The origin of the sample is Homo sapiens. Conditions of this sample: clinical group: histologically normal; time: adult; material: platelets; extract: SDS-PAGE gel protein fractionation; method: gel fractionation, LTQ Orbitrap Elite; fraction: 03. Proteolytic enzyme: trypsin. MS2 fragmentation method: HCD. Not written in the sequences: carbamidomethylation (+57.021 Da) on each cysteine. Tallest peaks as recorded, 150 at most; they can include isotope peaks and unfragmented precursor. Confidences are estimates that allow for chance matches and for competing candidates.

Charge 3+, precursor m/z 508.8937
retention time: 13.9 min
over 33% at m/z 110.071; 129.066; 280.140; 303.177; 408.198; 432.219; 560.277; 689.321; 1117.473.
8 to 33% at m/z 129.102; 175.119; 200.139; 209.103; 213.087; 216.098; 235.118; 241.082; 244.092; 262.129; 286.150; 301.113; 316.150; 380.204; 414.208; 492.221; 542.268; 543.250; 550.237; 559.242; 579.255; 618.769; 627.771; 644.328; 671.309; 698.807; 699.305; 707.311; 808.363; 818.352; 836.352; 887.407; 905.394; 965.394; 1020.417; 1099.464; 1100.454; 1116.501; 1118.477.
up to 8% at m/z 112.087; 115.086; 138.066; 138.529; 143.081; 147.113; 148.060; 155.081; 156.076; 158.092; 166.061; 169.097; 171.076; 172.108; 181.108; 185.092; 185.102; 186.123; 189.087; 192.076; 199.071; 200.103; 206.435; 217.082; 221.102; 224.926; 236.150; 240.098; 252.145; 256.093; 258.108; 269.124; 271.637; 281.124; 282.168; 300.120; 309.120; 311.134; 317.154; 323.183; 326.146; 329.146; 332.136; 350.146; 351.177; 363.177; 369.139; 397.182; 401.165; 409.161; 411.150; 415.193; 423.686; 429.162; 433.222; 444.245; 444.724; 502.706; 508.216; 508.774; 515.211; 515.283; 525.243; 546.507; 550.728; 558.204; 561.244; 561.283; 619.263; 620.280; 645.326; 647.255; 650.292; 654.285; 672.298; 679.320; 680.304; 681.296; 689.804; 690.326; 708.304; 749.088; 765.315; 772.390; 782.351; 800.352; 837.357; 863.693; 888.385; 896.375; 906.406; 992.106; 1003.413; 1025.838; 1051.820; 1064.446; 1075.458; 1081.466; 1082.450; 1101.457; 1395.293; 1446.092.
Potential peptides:
  GAAAHPDSEEQQ[+0.9840]QR (0.95)
Mods: deamidation on Q12 | Elemental formula: C60H93N21O26 | Intensity explained: 67% | Bonds covered: 12 of 13 | Protein: Talin-1 (TLN1, Q9Y490) | Residues: 876-889 | Organism: Homo sapiens | Observed mass: 1523.659 Da
Fragment annotation:
1117.473	y(9)
280.140	int AAH
110.071	Imm-H
560.277	y(4)
129.066	b(2)
303.177	y(2)
432.219	y(3)
689.321	y(5)
408.198	b(5)
175.119	y(1)
543.250	y(4)-17
1118.477	y(9)+i
1100.454	y(9)-17
836.352	b(9)
209.103	int AH
905.394	y(7)
1099.464	y(9)-18
380.204	a(5)
627.771	y(10)(2+)
1020.417	y(8)
671.309	y(5)-18
965.394	b(10)
286.150	y(2)-17
414.208	y(3)-18
707.311	b(8)
542.268	y(4)-18
699.305	y(12)(2+)+i
698.807	y(12)(2+)
559.242	y(9)(2+)
235.118	int HP
550.237	y(9)-18(2+)
213.087	int PD
618.769	y(10)-18(2+)
258.108	int EQ
620.280	b(7)
837.357	b(9)+i
561.283	y(4)+i
181.108	int AH-28
429.162	int PDSE
143.081	int AA
433.222	y(3)+i
240.098	int EQ-18
115.086	int AA-28
199.071	int SE-18
158.092	y(1)-17
415.193	y(3)-17
690.326	y(5)+i
200.103	b(3)
350.146	int HPD
300.120	int PDS
172.108	a(3)
217.082	int SE
654.285	y(11)-18(2+)
689.804	y(12)-18(2+)
515.211	int EQQ[+0.9840]Q
351.177	int AAAH
800.352	y(6)-18
1101.457	y(9)-17+i
185.092	int PD-28
550.728	y(9)-17(2+)
558.204	int PDSEE
189.087	int SE-28
112.087	Imm-R-17
672.298	y(5)-17